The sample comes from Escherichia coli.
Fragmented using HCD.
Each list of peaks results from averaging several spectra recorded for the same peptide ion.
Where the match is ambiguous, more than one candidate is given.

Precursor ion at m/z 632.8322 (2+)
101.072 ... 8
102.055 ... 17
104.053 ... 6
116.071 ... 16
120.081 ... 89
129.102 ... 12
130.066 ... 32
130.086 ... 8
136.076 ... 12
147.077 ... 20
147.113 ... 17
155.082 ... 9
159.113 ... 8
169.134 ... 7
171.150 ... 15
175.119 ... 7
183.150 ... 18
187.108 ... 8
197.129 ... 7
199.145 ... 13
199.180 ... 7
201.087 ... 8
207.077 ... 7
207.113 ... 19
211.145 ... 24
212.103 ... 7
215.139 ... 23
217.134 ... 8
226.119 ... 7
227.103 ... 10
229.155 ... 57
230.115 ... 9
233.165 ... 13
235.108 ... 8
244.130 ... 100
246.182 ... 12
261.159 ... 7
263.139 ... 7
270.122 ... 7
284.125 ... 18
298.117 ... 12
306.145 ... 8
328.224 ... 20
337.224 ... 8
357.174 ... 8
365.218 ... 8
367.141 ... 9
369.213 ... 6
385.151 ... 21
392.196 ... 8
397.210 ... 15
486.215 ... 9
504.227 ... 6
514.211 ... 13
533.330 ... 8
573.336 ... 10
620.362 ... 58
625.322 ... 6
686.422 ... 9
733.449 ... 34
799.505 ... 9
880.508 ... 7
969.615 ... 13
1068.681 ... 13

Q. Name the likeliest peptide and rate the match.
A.
1. E(pyro)WSFISSSLVK: near certain

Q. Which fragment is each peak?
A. 120.081 is immonium F, 129.102 is y(1)-H2O, 130.086 is y(1)-NH3, 147.113 is y(1), 229.155 is y(2)-NH3, 246.182 is y(2), 270.122 is a(2), 298.117 is b(2), 367.141 is b(3)-H2O, 385.151 is b(3), 514.211 is b(4)-H2O, 533.330 is y(5), 620.362 is y(6), 733.449 is y(7), 880.508 is y(8)

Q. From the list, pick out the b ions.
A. b2 and b3.

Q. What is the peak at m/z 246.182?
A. That's y(2) at m/z 246.182, in other words the last 2 residues (VK), charge 1+.